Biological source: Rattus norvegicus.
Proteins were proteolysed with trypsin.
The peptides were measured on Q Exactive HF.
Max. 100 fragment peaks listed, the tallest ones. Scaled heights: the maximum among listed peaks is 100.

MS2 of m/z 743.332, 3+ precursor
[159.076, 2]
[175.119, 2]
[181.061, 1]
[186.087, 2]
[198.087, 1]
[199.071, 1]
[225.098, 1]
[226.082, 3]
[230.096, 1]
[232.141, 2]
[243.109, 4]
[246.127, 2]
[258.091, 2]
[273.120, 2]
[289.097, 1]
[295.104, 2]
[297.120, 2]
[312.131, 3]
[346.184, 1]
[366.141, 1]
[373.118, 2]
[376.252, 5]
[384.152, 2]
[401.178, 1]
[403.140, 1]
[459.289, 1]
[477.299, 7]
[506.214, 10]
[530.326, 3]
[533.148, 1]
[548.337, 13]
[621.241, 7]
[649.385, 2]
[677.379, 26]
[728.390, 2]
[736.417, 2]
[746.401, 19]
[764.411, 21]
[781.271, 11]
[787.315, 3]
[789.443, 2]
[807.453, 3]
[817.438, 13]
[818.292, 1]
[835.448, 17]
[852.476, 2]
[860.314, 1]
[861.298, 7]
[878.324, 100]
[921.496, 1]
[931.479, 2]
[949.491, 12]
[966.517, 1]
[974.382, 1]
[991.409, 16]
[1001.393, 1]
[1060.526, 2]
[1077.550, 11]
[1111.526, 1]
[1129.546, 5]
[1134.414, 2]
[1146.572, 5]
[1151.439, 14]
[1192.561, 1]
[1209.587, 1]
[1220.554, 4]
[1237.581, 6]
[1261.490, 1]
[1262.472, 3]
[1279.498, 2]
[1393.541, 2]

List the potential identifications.
[TMTpro]-ATAESANQC[Carbamidomethyl]LPC[Carbamidomethyl]DC[Carbamidomethyl]NGR
Match confidence: 0.99

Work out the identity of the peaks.
878.324 y7
677.379 b4
764.411 b5
746.401 b5-H2O
835.448 b6
991.409 y8
1151.439 y9
548.337 b3
817.438 b6-H2O
949.491 b7
781.271 y6
1077.550 b8
506.214 y4
477.299 b2
861.298 y7-NH3
621.241 y5
1237.581 b9
376.252 b1
243.109 NQ internal
1220.554 b9-NH3
530.326 b3-H2O
807.453 a6
1262.472 y10-NH3
1279.498 y10
1060.526 b8-NH3
649.385 a4
736.417 a5
373.118 PC[Carbamidomethyl]D internal
175.119 y1
232.141 y2
273.120 SAN internal
159.076 SA internal
1393.541 y11
258.091 PC[Carbamidomethyl] internal
931.479 b7-H2O
1134.414 y9-NH3
186.087 AN internal
346.184 y3
230.096 PC[Carbamidomethyl]-CO internal
921.496 a7
860.314 y7-H2O
1261.490 y10-H2O
459.289 b2-H2O
533.148 PC[Carbamidomethyl]DC[Carbamidomethyl] internal
403.140 NQC[Carbamidomethyl] internal
289.097 QC[Carbamidomethyl] internal
1209.587 a9
974.382 y8-NH3
401.178 SANQ internal